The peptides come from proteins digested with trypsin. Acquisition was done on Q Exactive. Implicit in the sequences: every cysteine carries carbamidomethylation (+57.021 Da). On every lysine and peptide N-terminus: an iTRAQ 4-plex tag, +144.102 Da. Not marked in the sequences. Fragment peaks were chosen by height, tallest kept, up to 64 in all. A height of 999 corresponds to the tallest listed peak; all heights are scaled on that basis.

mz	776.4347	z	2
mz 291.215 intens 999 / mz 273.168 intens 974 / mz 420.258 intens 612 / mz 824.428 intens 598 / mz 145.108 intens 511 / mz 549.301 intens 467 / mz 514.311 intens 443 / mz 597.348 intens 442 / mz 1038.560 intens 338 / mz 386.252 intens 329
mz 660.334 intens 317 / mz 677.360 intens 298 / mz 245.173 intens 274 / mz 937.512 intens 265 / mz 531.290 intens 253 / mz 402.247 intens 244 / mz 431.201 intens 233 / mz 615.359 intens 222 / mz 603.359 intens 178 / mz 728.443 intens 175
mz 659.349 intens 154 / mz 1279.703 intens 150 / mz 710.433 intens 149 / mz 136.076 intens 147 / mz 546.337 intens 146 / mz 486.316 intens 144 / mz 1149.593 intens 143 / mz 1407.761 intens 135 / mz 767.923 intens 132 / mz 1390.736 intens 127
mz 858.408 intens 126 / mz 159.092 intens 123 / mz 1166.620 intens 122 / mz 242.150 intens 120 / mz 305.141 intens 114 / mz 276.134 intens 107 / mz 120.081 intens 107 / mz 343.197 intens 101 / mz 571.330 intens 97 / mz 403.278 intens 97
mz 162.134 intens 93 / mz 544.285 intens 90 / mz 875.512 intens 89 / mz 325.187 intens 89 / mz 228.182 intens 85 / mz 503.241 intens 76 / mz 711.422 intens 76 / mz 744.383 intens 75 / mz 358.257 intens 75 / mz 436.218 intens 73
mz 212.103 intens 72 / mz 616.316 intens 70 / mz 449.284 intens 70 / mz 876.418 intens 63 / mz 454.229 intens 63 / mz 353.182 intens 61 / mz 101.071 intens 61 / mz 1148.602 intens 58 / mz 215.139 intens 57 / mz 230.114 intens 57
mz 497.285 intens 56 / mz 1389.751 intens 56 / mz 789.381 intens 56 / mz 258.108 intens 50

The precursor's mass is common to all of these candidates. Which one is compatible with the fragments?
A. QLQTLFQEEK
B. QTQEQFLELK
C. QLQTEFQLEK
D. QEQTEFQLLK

The answer is A.

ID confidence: 0.99
Assignments:
101.071  imm Q
120.081  imm F
145.108  whole tag
212.103  internal QT-H2O
215.139  internal TL
230.114  internal QT
242.150  internal LQ
245.173  a1
258.108  internal QE
273.168  b1
276.134  internal FQ
291.215  y1
325.187  internal LQT-H2O
343.197  internal LQT
358.257  a2
386.252  b2
402.247  y2-H2O
420.258  y2
486.316  a3
497.285  b3-NH3
514.311  b3
531.290  y3-H2O
549.301  y3
597.348  b4-H2O
615.359  b4
659.349  y4-H2O
660.334  y4-NH3
677.360  y4
710.433  b5-H2O
711.422  b5-NH3
728.443  b5
767.923  parent-NH3 2+
824.428  y5
875.512  b6
937.512  y6
1038.560  y7
1148.602  y8-H2O
1149.593  y8-NH3
1166.620  y8
1279.703  y9